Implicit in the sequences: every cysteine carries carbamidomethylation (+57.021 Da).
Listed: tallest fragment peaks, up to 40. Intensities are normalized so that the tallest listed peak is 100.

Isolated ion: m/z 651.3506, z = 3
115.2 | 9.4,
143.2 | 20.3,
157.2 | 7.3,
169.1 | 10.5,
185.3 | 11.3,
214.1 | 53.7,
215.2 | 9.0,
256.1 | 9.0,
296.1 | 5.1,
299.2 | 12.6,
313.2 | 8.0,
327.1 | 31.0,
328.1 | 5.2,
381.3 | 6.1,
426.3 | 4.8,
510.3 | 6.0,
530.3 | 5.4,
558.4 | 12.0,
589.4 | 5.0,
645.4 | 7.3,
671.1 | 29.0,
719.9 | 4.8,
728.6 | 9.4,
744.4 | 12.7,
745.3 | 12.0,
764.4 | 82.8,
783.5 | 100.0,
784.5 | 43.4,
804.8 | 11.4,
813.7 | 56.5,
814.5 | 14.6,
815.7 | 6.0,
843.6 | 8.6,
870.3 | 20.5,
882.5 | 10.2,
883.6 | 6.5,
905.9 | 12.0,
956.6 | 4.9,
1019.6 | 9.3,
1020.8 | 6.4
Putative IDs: {"AAALVADYGTHVPGVQINR": "near certain"}
Molecular formula: C86H138N26O26 | Error: +1.2 ppm | Cleavages seen: 11 of 18 | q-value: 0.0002
Peak identities: 530.3 = y4+ | 783.5 = y7+ | 882.5 = y8+ | 1019.6 = y9+ | 510.3 = y9++ | 589.4 = y11++ | 671.1 = y12++ | 728.6 = y13++ | 813.7 = y15++ | 870.3 = y16++ | 905.9 = y17++ | 143.2 = b2+ | 214.1 = b3+ | 327.1 = b4+ | 426.3 = b5+ | 157.2 = y1-H2O+ | 299.2 = a4+ | 645.4 = prec-H2O+++ | 784.5 = y7+ isotope | 883.6 = y8+ isotope | 1020.8 = y9+ isotope

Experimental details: Organism(s): Methylorubrum extorquens PA1. Sample conditions: strain: PA1; material: bacterial cells. Proteins were cut into peptides with trypsin. Mass spectrometer Orbitrap Fusion, fragmentation HCD. Low-resolution MS/MS; allow 0.5 m/z on fragment masses.